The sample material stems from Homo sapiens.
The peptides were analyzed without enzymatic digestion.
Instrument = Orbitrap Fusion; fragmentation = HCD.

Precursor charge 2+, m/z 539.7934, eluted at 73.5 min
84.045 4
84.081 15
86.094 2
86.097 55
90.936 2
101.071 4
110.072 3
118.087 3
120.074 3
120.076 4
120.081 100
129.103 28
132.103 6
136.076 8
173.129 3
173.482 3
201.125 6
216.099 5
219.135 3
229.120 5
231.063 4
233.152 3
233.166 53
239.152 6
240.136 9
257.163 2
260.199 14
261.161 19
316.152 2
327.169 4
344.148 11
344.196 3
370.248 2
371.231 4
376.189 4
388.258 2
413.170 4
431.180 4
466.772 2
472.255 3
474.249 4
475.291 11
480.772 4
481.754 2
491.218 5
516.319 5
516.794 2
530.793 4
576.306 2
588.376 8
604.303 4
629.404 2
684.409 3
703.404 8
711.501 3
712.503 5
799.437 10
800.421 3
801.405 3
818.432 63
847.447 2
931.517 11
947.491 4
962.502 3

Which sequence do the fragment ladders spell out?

Precursor: m/z 539.7934; charge: 2+; neutral mass: 1077.572 Da.

In the y series, reading runs from the C-terminus and begins at water plus a proton (19.018):
y1 132.103: +113.085 = L/I
y2 260.199: +128.096 = K
y3 388.258: +128.059 = Q
y4 475.291: +87.033 = S
y5 588.376: +113.085 = L/I
y6 703.404: +115.028 = D
y7 818.432: +115.028 = D
y8 931.517: +113.085 = L/I
From the last y ion up to MH+: 147.06 = F

Starting from a proton (1.007), the b series reads from the N-terminus:
b2 261.161: +260.154 = a mass that would fit F + L/I
b3 376.189: +115.028 = D
b4 491.218: +115.029 = D
b5 604.303: +113.085 = L/I
b ion 947.491: +343.188 = a gap, not read here
Remaining mass between the last b ion and MH+ - H2O: 113.08 = L/I

The peptide in the match is FLDDLSQKL, at 1077.571 Da by calculation. The mass differences alone cannot distinguish L from I.

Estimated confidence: secure
What each peak is:
y1 132.103
y2 260.199
y3 388.258
y4 475.291
y5 588.376
y6 703.404
y7 818.432
y8 931.517
b2 261.161
b3 376.189
b4 491.218
b5 604.303
b8 947.491
b8++ 474.249
y3-H2O 370.248
y3-NH3 371.231
y7-H2O 800.421
y7-NH3 801.405
a2 233.166
a5 576.306
precursor-H2O++ 530.793
int(LS-CO) 173.129
int(LS) 201.125
int(SQ) 216.099
int(LD) 229.120
int(DD) 231.063
int(QK) 257.163
int(DLS) 316.152
int(LDD) 344.148
int(SQK) 344.196
int(DDLS) 431.180
immonium Q-NH3 84.045
immonium K-NH3 84.081
immonium L/I 86.097
immonium Q 101.071
immonium F 120.081